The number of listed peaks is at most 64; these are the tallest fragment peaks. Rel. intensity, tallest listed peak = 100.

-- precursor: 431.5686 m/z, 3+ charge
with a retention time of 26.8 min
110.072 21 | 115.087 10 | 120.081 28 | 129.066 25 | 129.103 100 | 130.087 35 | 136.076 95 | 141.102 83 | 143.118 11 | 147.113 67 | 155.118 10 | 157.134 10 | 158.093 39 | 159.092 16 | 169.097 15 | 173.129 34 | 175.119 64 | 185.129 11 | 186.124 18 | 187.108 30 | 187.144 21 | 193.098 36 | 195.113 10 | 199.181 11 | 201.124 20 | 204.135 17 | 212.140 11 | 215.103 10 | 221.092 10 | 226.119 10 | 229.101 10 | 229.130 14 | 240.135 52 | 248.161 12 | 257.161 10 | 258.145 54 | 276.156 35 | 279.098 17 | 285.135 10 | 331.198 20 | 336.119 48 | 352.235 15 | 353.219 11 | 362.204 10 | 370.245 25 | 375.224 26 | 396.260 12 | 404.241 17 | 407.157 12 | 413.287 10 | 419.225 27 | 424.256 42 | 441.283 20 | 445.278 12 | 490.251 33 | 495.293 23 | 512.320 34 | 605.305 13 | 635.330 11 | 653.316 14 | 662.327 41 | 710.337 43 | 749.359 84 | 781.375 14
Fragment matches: y1 = 147.113; y2 = 276.156; y3 = 375.224; y4 = 490.251; y5 = 653.316; y6 = 710.337; y7 = 781.375; b1 = 186.124; b2 = 257.161; b3 = 370.245; b4 = 441.283; b5 = 512.320; y1-18 = 129.103; y1-17 = 130.087; y2-18 = 258.145; b2-17 = 240.135; b3-18 = 352.235; b3-17 = 353.219; b4-17 = 424.256; b4-18^2 = 212.140; b5-17 = 495.293; a4 = 413.287; int GYD = 336.119; int AGYD = 407.157; imm(Y) = 136.076
Peptide: [+57.0215]-KALAAAGYDVEK
Assignment confidence: 0.80
Runners-up: K[+57.0215]ALAAAGYDVEK [0.05]
Observed mass: 1291.684 Da

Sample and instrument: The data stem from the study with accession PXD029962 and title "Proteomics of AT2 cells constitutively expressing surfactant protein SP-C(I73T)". The sample derives from Mus musculus. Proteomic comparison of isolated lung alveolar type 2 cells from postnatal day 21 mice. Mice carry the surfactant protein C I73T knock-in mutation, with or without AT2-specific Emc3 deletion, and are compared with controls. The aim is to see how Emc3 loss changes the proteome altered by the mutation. Recorded for this sample: strain: C57BL/6J; material: isolated lung alveolar type 2 cells; genotype: wild type (WT/CreERT). Cleaved with trypsin. The spectra come from Q Exactive HF, and fragmentation was by HCD.